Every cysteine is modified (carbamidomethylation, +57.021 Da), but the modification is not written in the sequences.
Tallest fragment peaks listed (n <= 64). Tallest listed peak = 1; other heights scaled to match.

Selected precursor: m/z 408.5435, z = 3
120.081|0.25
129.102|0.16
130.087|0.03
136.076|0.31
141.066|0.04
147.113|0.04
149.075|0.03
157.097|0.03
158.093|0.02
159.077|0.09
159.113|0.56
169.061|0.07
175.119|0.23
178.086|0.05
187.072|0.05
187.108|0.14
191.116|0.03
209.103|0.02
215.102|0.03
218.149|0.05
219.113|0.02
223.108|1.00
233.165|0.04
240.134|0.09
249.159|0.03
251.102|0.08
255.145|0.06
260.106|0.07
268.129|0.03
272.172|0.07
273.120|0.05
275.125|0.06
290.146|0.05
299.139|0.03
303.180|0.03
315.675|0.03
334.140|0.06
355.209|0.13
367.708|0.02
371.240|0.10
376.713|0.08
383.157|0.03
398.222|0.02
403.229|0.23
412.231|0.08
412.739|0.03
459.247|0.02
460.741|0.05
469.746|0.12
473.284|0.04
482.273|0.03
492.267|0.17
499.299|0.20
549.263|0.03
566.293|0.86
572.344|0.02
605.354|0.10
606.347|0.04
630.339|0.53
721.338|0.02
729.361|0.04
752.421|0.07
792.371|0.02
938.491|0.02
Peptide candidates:
1. EGVDAFIHHAK, 99%
Molecular formula: C55H82N16O16; Calculated monoisotopic mass: 1222.6095 Da; Precursor mass error: -0.7 ppm; Share of listed intensity explained: 24%; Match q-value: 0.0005; From protein: Methionine synthase (metH, P13009); Protein positions: 461-471; Organism: Escherichia coli
Fragment matches:
F immonium: 120.081
y(1)-H2O: 129.102
y(1)-NH3: 130.087
y(1): 147.113
a(2): 159.077
b(2)-H2O: 169.061
b(2): 187.072
y(2): 218.149
b(3)-H2O: 268.129
y(5)++: 303.180
DAF internal: 334.140
y(3): 355.209
y(6)++: 376.713
b(4)-H2O: 383.157
FIH internal: 398.222
y(7)++: 412.231
IHHA internal: 459.247
y(8)-H2O++: 460.741
y(8)++: 469.746
y(4): 492.267
y(5): 605.354
y(6): 752.421
y(8): 938.491

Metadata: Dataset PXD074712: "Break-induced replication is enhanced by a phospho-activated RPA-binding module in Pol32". The study's record names Escherichia coli and Saccharomyces cerevisiae. Experimental condition: material: recombinant Trx-Pol32 RBM (aa 248-264) fusion protein expressed in E. coli; treatment: in vitro kinase reaction with TAP-tagged Cka2. The sample was digested using trypsin. Fragmentation: HCD; instrument: Orbitrap Exploris 480.